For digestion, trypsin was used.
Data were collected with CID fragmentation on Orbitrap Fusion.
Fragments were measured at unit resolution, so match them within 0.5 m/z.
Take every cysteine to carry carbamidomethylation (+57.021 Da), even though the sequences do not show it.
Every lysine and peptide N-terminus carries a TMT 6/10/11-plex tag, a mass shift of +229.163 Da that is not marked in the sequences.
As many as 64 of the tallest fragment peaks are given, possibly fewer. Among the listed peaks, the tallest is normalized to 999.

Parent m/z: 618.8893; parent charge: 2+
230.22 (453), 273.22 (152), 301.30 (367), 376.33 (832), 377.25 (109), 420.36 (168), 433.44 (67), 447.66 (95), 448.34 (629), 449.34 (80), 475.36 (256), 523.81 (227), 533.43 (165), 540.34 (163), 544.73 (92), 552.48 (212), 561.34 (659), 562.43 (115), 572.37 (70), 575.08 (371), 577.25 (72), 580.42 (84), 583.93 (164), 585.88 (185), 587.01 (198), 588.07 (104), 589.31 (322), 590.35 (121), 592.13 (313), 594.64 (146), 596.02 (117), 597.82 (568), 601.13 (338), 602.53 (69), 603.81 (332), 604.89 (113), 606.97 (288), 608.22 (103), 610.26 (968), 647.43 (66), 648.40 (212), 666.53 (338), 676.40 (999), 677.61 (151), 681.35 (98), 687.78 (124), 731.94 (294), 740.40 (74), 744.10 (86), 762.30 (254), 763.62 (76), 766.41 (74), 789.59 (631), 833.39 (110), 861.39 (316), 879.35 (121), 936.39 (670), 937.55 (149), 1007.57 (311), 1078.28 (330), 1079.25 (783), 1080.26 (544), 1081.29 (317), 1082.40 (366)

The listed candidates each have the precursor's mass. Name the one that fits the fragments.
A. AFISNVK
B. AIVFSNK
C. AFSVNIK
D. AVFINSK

Answer: A
b and y ions with a match: 12 for A, 5 for B, 7 for C and 5 for D.

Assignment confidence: firm
Labelled peaks: a(1) at 273.22, b(1) at 301.30, y(1) at 376.33, y(1) isotope at 377.25, a(2) at 420.36, b(2) at 448.34, b(2) isotope at 449.34, y(2) at 475.36, a(3) at 533.43, b(3) at 561.34, b(3) isotope at 562.43, y(3)-NH3 at 572.37, y(3) at 589.31, y(3) isotope at 590.35, parent-H2O²⁺ at 610.26, b(4) at 648.40, y(4) at 676.40, b(5) at 762.30, y(5) at 789.59, b(6) at 861.39, y(6) at 936.39, y(6) isotope at 937.55